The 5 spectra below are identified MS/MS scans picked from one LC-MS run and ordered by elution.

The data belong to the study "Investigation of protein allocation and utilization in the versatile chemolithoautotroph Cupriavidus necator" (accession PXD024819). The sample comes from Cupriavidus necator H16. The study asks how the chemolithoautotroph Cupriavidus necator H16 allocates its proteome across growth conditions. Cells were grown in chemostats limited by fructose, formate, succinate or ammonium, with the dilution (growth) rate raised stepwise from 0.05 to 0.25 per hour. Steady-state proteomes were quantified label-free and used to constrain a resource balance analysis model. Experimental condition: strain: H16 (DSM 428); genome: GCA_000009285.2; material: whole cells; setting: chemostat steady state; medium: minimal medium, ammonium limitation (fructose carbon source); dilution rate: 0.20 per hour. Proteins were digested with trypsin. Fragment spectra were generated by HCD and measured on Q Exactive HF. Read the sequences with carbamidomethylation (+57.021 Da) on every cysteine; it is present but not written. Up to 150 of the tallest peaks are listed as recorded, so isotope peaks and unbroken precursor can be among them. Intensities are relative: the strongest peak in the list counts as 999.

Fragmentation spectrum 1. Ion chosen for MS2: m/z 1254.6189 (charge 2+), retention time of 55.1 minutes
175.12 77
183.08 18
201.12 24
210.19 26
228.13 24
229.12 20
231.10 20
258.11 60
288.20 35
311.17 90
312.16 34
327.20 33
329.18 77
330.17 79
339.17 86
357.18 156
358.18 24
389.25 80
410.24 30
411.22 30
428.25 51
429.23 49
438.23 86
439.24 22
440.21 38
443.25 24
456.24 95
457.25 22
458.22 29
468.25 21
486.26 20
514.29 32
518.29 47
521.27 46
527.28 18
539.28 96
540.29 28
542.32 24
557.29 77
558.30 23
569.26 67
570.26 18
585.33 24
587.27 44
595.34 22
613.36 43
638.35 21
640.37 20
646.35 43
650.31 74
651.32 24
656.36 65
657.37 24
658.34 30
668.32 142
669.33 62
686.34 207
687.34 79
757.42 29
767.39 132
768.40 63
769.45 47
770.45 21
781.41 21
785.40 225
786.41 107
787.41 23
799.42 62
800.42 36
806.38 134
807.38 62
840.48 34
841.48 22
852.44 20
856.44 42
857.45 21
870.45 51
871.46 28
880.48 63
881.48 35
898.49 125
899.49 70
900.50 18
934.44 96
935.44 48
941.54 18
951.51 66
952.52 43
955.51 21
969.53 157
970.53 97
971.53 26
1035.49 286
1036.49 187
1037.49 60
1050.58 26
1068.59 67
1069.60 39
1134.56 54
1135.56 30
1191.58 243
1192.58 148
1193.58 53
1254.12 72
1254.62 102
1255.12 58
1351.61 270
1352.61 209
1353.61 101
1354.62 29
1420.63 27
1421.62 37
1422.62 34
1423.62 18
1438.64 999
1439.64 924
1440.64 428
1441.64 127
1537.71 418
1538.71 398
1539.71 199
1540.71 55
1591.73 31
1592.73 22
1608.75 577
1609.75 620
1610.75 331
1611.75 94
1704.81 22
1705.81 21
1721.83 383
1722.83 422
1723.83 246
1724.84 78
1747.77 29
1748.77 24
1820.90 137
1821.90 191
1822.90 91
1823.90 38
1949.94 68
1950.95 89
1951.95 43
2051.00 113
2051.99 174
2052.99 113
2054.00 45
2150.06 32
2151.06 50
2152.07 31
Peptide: EAGVVTEVIAVSCGVTQCQETLR isolated at M+2 - near certain
Mods: only the fixed ones | Residues the ladder does not order: E1-G3
Peak labels:
* 1438.64 = y12
* 1439.64 = y12 13C
* 1609.75 = y14 13C
* 1608.75 = y14
* 1440.64 = y12 13C2
* 1722.83 = y15 13C
* 1537.71 = y13
* 1538.71 = y13 13C
* 1721.83 = y15
* 1610.75 = y14 13C2
* 1035.49 = y8
* 1351.61 = y11
* 1723.83 = y15 13C2
* 1191.58 = y10
* 785.40 = b8
* 1352.61 = y11 13C
* 686.34 = b7
* 1539.71 = y13 13C2
* 1821.90 = y16 13C
* 1036.49 = y8 13C
* 2051.99 = y18 13C
* 969.53 = b10
* 357.18 = b4
* 1192.58 = y10 13C
* 668.32 = b7-H2O
* 1820.90 = y16
* 806.38 = y6
* 767.39 = b8-H2O
* 1441.64 = y12 13C3
* 898.49 = b9
* 2051.00 = y18
* 2052.99 = y18 13C2
* 786.41 = b8 13C
* 1353.61 = y11 13C2
* 970.53 = b10 13C
* 539.28 = b6-H2O
* 934.44 = y7
* 456.24 = b5
* 1611.75 = y14 13C3
* 1822.90 = y16 13C2
* 1950.95 = y17 13C
* 438.23 = b5-H2O
* 339.17 = b4-H2O
* 389.25 = y3
* 687.34 = b7 13C
* 330.17 = VTE internal
* 1724.84 = y15 13C3
* 175.12 = y1
* 329.18 = a4
* 557.29 = b6
* 899.49 = b9 13C
* 1949.94 = y17
* 1068.59 = b11
* 951.51 = b10-H2O
* 880.48 = b9-H2O
* 768.40 = b8-H2O 13C
* 807.38 = y6 13C
* 669.33 = b7-H2O 13C
* 258.11 = b3
* 1037.49 = y8 13C2
* 1540.71 = y13 13C3
* 1134.56 = y9
* 1193.58 = y10 13C2
* 428.25 = a5
* 2151.06 = y19 13C
* 429.23 = VVTE internal
* 935.44 = y7 13C
* 518.29 = y4
* 2054.00 = y18 13C3
* 1951.95 = y17 13C2
* 646.35 = y5
* 952.52 = b10-H2O 13C
* 1069.60 = b11 13C
* 1823.90 = y16 13C3
* 1421.62 = y12-NH3
* 288.20 = y2
* 881.48 = b9-H2O 13C
* 1422.62 = y12-NH3 13C
* 312.16 = VTE-H2O internal
* 327.20 = AGVV internal
* 2150.06 = y19
* 2152.07 = y19 13C2
* 1591.73 = y14-NH3
* 658.34 = a7
* 1135.56 = y9 13C
* 1354.62 = y11 13C3
* 540.29 = b6-H2O 13C
* 1420.63 = y12-H2O
* 971.53 = b10 13C2
* 1050.58 = b11-H2O
* 443.25 = TEVI internal
* 228.13 = AGV internal
* 201.12 = VT internal
* 358.18 = b4 13C
* 558.30 = b6 13C
* 787.41 = b8 13C2
* 457.25 = b5 13C
* 439.24 = b5-H2O 13C
* 1592.73 = y14-NH3 13C
* 1704.81 = y15-NH3
* 1705.81 = y15-NH3 13C
* 231.10 = TE internal
* 229.12 = EV internal
* 941.54 = a10
* 900.50 = b9 13C2
* 1423.62 = y12-NH3 13C2
* 183.08 = b2-H2O

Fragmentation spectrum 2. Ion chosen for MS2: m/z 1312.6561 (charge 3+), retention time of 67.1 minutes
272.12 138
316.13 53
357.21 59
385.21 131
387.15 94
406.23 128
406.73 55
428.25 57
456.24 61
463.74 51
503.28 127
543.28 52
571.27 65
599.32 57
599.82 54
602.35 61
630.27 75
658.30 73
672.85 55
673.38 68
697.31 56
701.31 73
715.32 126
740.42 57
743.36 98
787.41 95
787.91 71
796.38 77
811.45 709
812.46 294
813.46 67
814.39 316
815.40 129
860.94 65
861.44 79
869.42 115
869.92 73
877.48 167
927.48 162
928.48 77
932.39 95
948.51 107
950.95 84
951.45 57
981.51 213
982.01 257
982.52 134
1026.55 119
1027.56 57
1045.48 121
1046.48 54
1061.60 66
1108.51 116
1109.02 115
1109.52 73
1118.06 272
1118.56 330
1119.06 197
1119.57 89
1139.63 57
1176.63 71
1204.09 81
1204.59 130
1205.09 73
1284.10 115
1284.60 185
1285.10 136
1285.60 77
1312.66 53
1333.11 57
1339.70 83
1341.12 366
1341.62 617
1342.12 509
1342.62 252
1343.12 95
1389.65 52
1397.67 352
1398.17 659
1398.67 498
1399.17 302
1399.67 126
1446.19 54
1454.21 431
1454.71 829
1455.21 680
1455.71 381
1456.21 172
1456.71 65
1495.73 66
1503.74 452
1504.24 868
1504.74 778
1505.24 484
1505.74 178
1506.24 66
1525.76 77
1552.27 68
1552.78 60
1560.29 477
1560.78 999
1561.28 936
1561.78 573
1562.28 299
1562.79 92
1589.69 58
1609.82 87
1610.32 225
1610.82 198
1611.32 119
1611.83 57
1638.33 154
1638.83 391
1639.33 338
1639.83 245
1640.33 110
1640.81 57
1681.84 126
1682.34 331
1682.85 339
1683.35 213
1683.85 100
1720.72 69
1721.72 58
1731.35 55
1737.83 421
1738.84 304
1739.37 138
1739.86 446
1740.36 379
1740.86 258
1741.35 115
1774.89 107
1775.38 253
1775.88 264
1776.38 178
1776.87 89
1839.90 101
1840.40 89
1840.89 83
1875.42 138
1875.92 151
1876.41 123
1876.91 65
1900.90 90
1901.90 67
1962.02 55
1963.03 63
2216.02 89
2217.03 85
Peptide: AIAEADSGVIVLLNCGDSADQLFTQFSALDAPQSRPR isolated at M+3 - near certain
Mods: only the fixed ones | Residues the ladder does not order: A1-E4, G16-D17, S18-D20, Q21-L22, T24-Q25, S27-L29, P32-R37
Peak labels:
* 1560.78 = y28²⁺ 13C
* 1561.28 = y28²⁺ 13C2
* 1504.24 = y27²⁺ 13C
* 1454.71 = y26²⁺ 13C
* 1504.74 = y27²⁺ 13C2
* 811.45 = y7
* 1455.21 = y26²⁺ 13C2
* 1398.17 = y25²⁺ 13C
* 1341.62 = y24²⁺ 13C
* 1561.78 = y28²⁺ 13C3
* 1342.12 = y24²⁺ 13C2
* 1398.67 = y25²⁺ 13C2
* 1505.24 = y27²⁺ 13C3
* 1560.29 = y28²⁺
* 1503.74 = y27²⁺
* 1739.86 = y32²⁺ 13C
* 1454.21 = y26²⁺
* 1638.83 = y30²⁺ 13C
* 1455.71 = y26²⁺ 13C3
* 1740.36 = y32²⁺ 13C2
* 1341.12 = y24²⁺
* 1397.67 = y25²⁺
* 1682.85 = y31²⁺ 13C2
* 1639.33 = y30²⁺ 13C2
* 1682.34 = y31²⁺ 13C
* 1118.56 = y20²⁺ 13C
* 814.39 = b9
* 1399.17 = y25²⁺ 13C3
* 812.46 = y7 13C
* 1118.06 = y20²⁺
* 1775.88 = y33²⁺ 13C2
* 1740.86 = y32²⁺ 13C3
* 982.01 = y17²⁺ 13C
* 1775.38 = y33²⁺ 13C
* 1342.62 = y24²⁺ 13C3
* 1639.83 = y30²⁺ 13C3
* 1610.32 = y29²⁺ 13C
* 1683.35 = y31²⁺ 13C3
* 981.51 = y17²⁺
* 1610.82 = y29²⁺ 13C2
* 1119.06 = y20²⁺ 13C2
* 1284.60 = y23²⁺ 13C
* 1776.38 = y33²⁺ 13C3
* 927.48 = b10
* 1638.33 = y30²⁺
* 1739.37 = y32²⁺
* 272.12 = AEA internal
* 1285.10 = y23²⁺ 13C2
* 982.52 = y17²⁺ 13C2
* 385.21 = b4
* 1204.59 = y22²⁺ 13C
* 815.40 = b9 13C
* 406.23 = y7²⁺
* 715.32 = b8
* 1681.84 = y31²⁺
* 1611.32 = y29²⁺ 13C3
* 1026.55 = b11
* 1284.10 = y23²⁺
* 1774.89 = y33²⁺
* 787.41 = y14²⁺
* 387.15 = AEAD internal
* 1119.57 = y20²⁺ 13C3
* 1609.82 = y29²⁺
* 1204.09 = y22²⁺
* 861.44 = y15²⁺ 13C
* 796.38 = b9-H2O
* 928.48 = b10 13C
* 1285.60 = y23²⁺ 13C3
* 1205.09 = y22²⁺ 13C2
* 658.30 = b7
* 787.91 = y14²⁺ 13C
* 813.46 = y7 13C2
* 860.94 = y15²⁺
* 571.27 = b6
* 1963.03 = y17 13C
* 456.24 = b5
* 357.21 = a4
* 428.25 = a5
* 599.32 = y11²⁺
* 740.42 = y6
* 1139.63 = b12
* 697.31 = b8-H2O
* 406.73 = y7²⁺ 13C
* 672.85 = y12²⁺
* 1962.02 = y17
* 599.82 = y11²⁺ 13C
* 543.28 = a6
* 463.74 = y8²⁺

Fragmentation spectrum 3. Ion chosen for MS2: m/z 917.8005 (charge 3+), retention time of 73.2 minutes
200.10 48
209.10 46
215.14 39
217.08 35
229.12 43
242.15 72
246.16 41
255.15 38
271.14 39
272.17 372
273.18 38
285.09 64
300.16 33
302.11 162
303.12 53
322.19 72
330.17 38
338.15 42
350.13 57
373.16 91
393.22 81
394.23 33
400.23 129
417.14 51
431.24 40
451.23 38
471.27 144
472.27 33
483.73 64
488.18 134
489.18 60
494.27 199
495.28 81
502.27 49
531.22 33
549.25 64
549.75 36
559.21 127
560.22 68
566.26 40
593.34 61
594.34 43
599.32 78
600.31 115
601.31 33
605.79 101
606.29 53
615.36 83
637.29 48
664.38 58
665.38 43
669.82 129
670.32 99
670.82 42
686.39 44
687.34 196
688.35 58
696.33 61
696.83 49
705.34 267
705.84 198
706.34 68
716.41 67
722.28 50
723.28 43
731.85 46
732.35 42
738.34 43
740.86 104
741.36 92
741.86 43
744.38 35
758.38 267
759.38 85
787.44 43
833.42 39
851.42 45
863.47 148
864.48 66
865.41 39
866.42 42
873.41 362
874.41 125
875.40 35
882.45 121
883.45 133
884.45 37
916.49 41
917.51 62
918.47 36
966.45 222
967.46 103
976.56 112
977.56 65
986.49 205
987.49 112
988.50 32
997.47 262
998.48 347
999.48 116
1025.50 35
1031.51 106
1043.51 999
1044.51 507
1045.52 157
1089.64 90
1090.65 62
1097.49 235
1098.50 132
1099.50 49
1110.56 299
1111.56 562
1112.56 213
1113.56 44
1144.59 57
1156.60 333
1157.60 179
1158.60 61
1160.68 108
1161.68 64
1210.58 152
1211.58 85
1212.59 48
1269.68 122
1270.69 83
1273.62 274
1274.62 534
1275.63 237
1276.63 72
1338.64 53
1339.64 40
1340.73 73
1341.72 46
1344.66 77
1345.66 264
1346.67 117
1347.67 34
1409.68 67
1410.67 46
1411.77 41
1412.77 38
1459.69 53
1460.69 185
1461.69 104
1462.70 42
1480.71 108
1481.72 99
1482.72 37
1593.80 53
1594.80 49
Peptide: AHEIDATLDMLQAALLGLDASEAQPR isolated at M+2 - near certain
Mods: none | Residues the ladder does not order: A1-H2, P25-R26
Peak labels:
* 1043.51 = y10
* 1044.51 = y10 13C
* 272.17 = y2
* 873.41 = y8
* 1156.60 = y11
* 705.34 = b13²⁺
* 758.38 = y7
* 1097.49 = b10
* 966.45 = b9
* 986.49 = y9
* 705.84 = b13²⁺ 13C
* 687.34 = y6
* 1157.60 = y11 13C
* 1045.52 = y10 13C2
* 1210.58 = b11
* 471.27 = y4
* 1098.50 = b10 13C
* 400.23 = y3
* 669.82 = b12²⁺
* 874.41 = y8 13C
* 1269.68 = y12
* 882.45 = b17²⁺
* 600.31 = y5
* 987.49 = y9 13C
* 1480.71 = b14
* 740.86 = b14²⁺
* 967.46 = b9 13C
* 605.79 = b11²⁺
* 670.32 = b12²⁺ 13C
* 1481.72 = b14 13C
* 741.36 = b14²⁺ 13C
* 759.38 = y7 13C
* 1211.58 = b11 13C
* 1270.69 = y12 13C
* 1340.73 = y13
* 242.15 = LQ internal
* 706.34 = b13²⁺ 13C2
* 1409.68 = b13
* 549.25 = b10²⁺
* 483.73 = b9²⁺
* 696.33 = b13-H2O²⁺
* 1158.60 = y11 13C2
* 688.35 = y6 13C
* 606.29 = b11²⁺ 13C
* 1338.64 = b12
* 1593.80 = b15
* 696.83 = b13-H2O²⁺ 13C
* 1099.50 = b10 13C2
* 1594.80 = b15 13C
* 200.10 = QA internal
* 1212.59 = b11 13C2
* 637.29 = b6
* 731.85 = b14-H2O²⁺
* 209.10 = b2
* 1410.67 = b13 13C
* 1341.72 = y13 13C
* 851.42 = b8
* 741.86 = b14²⁺ 13C2
* 229.12 = ID internal
* 738.34 = b7
* 732.35 = b14-H2O²⁺ 13C
* 338.15 = b3
* 670.82 = b12²⁺ 13C2
* 1411.77 = y14
* 566.26 = b5
* 1339.64 = b12 13C
* 215.14 = TL internal
* 271.14 = QAA internal
* 833.42 = b8-H2O
* 255.15 = y2-NH3
* 273.18 = y2 13C
* 330.17 = TLD internal
* 1412.77 = y14 13C
* 451.23 = b4
* 1482.72 = b14 13C2
* 549.75 = b10²⁺ 13C
* 875.40 = y8 13C2
* 217.08 = SE internal
* 1025.50 = y10-H2O
* 472.27 = y4 13C
* 601.31 = y5 13C
* 300.16 = IDA internal
* 988.50 = y9 13C2

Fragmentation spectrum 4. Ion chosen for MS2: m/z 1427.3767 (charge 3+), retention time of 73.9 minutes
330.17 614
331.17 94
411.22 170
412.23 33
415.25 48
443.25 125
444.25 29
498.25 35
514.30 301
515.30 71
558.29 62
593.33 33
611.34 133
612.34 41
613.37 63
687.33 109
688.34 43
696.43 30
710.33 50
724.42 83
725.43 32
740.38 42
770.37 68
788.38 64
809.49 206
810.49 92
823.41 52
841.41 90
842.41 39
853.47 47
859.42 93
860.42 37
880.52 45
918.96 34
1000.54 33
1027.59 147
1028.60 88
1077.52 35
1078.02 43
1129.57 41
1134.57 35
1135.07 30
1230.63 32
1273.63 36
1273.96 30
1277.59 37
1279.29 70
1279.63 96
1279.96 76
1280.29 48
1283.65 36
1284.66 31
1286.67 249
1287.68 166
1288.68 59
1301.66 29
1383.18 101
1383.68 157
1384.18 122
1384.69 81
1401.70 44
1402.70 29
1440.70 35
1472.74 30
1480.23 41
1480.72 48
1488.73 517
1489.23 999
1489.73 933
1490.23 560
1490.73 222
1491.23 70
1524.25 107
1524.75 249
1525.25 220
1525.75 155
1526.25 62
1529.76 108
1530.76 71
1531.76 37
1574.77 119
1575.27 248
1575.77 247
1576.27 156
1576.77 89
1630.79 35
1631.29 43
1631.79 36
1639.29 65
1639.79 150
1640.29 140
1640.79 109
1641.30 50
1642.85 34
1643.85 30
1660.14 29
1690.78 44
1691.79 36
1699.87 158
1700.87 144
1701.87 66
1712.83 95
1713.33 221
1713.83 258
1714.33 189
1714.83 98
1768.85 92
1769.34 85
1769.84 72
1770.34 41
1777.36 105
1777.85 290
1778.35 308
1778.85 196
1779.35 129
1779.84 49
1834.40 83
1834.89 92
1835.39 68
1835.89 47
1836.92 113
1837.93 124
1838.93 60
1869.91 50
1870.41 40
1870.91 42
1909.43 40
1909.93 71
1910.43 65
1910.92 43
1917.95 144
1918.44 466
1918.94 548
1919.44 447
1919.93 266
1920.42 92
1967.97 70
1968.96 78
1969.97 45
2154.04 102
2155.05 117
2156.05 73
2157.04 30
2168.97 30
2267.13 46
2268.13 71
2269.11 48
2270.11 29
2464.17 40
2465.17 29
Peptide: SELLPAIEFETAPNPACAVIWMHGLGADGSDFAPVVPELR isolated at M+3 - near certain
Mods: only the fixed ones | Residues the ladder does not order: S1-L3, P5-A6, P13-N14, P15-V19, S30-D31, P34-V35, P37-R40
Peak labels:
* 1489.23 = y28²⁺ 13C
* 1489.73 = y28²⁺ 13C2
* 330.17 = b3
* 1490.23 = y28²⁺ 13C3
* 1488.73 = y28²⁺
* 1778.35 = y33²⁺ 13C2
* 514.30 = y4
* 1777.85 = y33²⁺ 13C
* 1713.83 = y32²⁺ 13C2
* 1524.75 = b29²⁺
* 1286.67 = y12
* 1575.27 = y30²⁺ 13C
* 1575.77 = y30²⁺ 13C2
* 1713.33 = y32²⁺ 13C
* 1525.25 = b29²⁺ 13C
* 809.49 = y7
* 1778.85 = y33²⁺ 13C3
* 1714.33 = y32²⁺ 13C3
* 411.22 = PAIE internal
* 1287.68 = y12 13C
* 1699.87 = y17
* 1383.68 = y26²⁺ 13C
* 1576.27 = y30²⁺ 13C3
* 1525.75 = b29²⁺ 13C2
* 1639.79 = y31²⁺ 13C
* 1027.59 = y9
* 1700.87 = y17 13C
* 1917.95 = y36²⁺
* 1640.29 = y31²⁺ 13C2
* 611.34 = b6
* 443.25 = b4
* 1837.93 = y18 13C
* 1384.18 = y26²⁺ 13C2
* 1574.77 = y30²⁺
* 2155.05 = y20 13C
* 1836.92 = y18
* 1640.79 = y31²⁺ 13C3
* 687.33 = PAIEFE internal
* 1529.76 = y15
* 1524.25 = y29²⁺
* 1777.36 = y33²⁺
* 2154.04 = y20
* 1383.18 = y26²⁺
* 1712.83 = y32²⁺
* 331.17 = b3 13C
* 810.49 = y7 13C
* 1768.85 = y33-NH3²⁺
* 1028.60 = y9 13C
* 1769.34 = y33-NH3²⁺ 13C
* 724.42 = b7
* 1384.69 = y26²⁺ 13C3
* 1968.96 = y19 13C
* 2156.05 = y20 13C2
* 1769.84 = y33-NH3²⁺ 13C2
* 2268.13 = y21 13C
* 1909.93 = y36-NH3²⁺ 13C
* 515.30 = y4 13C
* 1530.76 = y15 13C
* 1967.97 = y19
* 1701.87 = y17 13C2
* 1910.43 = y36-NH3²⁺ 13C2
* 1639.29 = y31²⁺
* 613.37 = y5
* 558.29 = PAIEF internal
* 1526.25 = b29²⁺ 13C3
* 1838.93 = y18 13C2
* 1288.68 = y12 13C2
* 415.25 = a4
* 1480.72 = y28-NH3²⁺ 13C
* 853.47 = b8
* 2267.13 = y21
* 880.52 = y8
* 1969.97 = y19 13C2
* 1690.78 = b32-NH3²⁺
* 1401.70 = y13
* 1078.02 = y20²⁺ 13C
* 1910.92 = y36-NH3²⁺ 13C3
* 688.34 = PAIEFE internal 13C
* 1631.29 = y31-NH3²⁺ 13C
* 1770.34 = y33-NH3²⁺ 13C3
* 1129.57 = b10
* 612.34 = b6 13C
* 1480.23 = y28-NH3²⁺
* 1909.43 = y36-NH3²⁺
* 1531.76 = y15 13C2
* 1631.79 = y31-NH3²⁺ 13C2
* 1283.65 = b12-H2O
* 1077.52 = y20²⁺
* 1630.79 = y31-NH3²⁺
* 918.96 = y18²⁺
* 1642.85 = y16
* 412.23 = PAIE internal 13C
* 1000.54 = b9
* 593.33 = b6-H2O
* 1230.63 = b11
* 725.43 = b7 13C
* 1284.66 = b12-H2O 13C
* 1643.85 = y16 13C
* 1472.74 = y14
* 696.43 = a7
* 2157.04 = y20 13C3
* 444.25 = b4 13C
* 1301.66 = b12
* 1402.70 = y13 13C

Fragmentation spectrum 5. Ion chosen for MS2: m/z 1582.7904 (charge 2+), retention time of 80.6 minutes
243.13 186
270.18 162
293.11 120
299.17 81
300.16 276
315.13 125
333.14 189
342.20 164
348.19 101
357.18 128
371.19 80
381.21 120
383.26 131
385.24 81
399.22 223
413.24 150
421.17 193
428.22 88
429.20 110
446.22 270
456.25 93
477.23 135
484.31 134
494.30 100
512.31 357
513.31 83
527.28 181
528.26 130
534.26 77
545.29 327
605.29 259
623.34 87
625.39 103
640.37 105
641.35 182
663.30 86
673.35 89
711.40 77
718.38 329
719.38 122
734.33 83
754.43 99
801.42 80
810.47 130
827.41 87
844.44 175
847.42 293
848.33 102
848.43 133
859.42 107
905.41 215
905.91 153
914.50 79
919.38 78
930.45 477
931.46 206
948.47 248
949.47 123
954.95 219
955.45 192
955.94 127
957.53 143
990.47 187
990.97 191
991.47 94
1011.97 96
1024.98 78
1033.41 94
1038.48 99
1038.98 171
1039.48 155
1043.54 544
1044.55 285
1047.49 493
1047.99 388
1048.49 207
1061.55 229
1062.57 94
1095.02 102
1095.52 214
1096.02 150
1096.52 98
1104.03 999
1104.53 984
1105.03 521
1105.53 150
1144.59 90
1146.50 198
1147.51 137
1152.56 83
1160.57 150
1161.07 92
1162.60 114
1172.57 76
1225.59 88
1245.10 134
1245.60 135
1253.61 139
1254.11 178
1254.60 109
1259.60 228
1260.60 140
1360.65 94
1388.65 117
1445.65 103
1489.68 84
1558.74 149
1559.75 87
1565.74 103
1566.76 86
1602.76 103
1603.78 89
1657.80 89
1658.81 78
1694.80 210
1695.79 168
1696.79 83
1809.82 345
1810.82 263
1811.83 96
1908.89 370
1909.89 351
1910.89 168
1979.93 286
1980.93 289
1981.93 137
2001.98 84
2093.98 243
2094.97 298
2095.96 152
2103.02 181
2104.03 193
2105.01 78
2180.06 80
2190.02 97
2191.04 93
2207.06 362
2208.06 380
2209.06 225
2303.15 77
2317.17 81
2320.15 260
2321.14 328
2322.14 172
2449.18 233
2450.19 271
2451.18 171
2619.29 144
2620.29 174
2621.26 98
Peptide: AIYEQLETITDKCEDVANIIEGIVLENA isolated at M+1 - near certain
Mods: only the fixed ones | Residues the ladder does not order: A1-Y3, D11-C13, E26-A28
Peak labels:
* 1104.03 = b19²⁺
* 1104.53 = b19²⁺ 13C
* 1043.54 = b9-H2O
* 1105.03 = b19²⁺ 13C2
* 1047.49 = b18²⁺
* 930.45 = b8-H2O
* 1047.99 = b18²⁺ 13C
* 2208.06 = b19 13C
* 1908.89 = b16
* 2207.06 = b19
* 1909.89 = b16 13C
* 1809.82 = b15
* 718.38 = b6
* 2321.14 = b20 13C
* 545.29 = y5
* 2094.97 = b18 13C
* 847.42 = b7
* 1980.93 = b17 13C
* 1979.93 = b17
* 1044.55 = b9-H2O 13C
* 300.16 = IEG internal
* 2450.19 = b21 13C
* 446.22 = y4
* 1810.82 = b15 13C
* 2320.15 = b20
* 605.29 = b5
* 948.47 = b8
* 2093.98 = b18
* 2449.18 = b21
* 1061.55 = b9
* 2209.06 = b19 13C2
* 399.22 = EGIV internal
* 954.95 = b16²⁺
* 905.41 = b15²⁺
* 1095.52 = b19-NH3²⁺
* 1694.80 = b14
* 1048.49 = b18²⁺ 13C2
* 931.46 = b8-H2O 13C
* 421.17 = YEQ internal
* 2104.03 = y19 13C
* 955.45 = b16²⁺ 13C
* 990.97 = b17²⁺ 13C
* 333.14 = y3
* 990.47 = b17²⁺
* 243.13 = LE internal
* 641.35 = y6-NH3
* 527.28 = y5-H2O
* 2103.02 = y19
* 1254.11 = b22²⁺ 13C
* 844.44 = y8
* 2620.29 = b23 13C
* 2322.14 = b20 13C2
* 1038.98 = b18-NH3²⁺
* 2451.18 = b21 13C2
* 1910.89 = b16 13C2
* 1695.79 = b14 13C
* 342.20 = VLE internal
* 270.18 = GIV internal
* 1039.48 = b18-NH3²⁺ 13C
* 905.91 = b15²⁺ 13C
* 2095.96 = b18 13C2
* 413.24 = IIEG internal
* 1105.53 = b19²⁺ 13C3
* 1096.02 = b19-NH3²⁺ 13C
* 1160.57 = b20²⁺
* 2619.29 = b23
* 957.53 = y9
* 1253.61 = b22²⁺
* 1981.93 = b17 13C2
* 477.23 = b4
* 1245.60 = b22-NH3²⁺ 13C
* 1245.10 = b22-NH3²⁺
* 848.43 = b7 13C
* 383.26 = GIVL internal
* 528.26 = y5-NH3
* 357.18 = LEN internal
* 315.13 = y3-H2O
* 949.47 = b8 13C
* 719.38 = b6 13C
* 293.11 = YE internal
* 1162.60 = b10
* 429.20 = y4-NH3
* 1254.60 = b22²⁺ 13C2
* 640.37 = y6-H2O
* 1565.74 = b13
* 1095.02 = b19-H2O²⁺
* 348.19 = b3
* 1038.48 = b18-H2O²⁺
* 1096.52 = b19-NH3²⁺ 13C2
* 2190.02 = b19-NH3
* 1811.83 = b15 13C2
* 991.47 = b17²⁺ 13C2
* 456.25 = VLEN internal
* 2191.04 = b19-NH3 13C
* 1161.07 = b20²⁺ 13C
* 1144.59 = b10-H2O
* 428.22 = y4-H2O
* 827.41 = y8-NH3
* 1566.76 = b13 13C
* 2001.98 = y18
* 1696.79 = b14 13C2
* 299.17 = ANI internal
* 2317.17 = y21
* 371.19 = EQL internal
* 2105.01 = y19 13C2
* 534.26 = IYEQ internal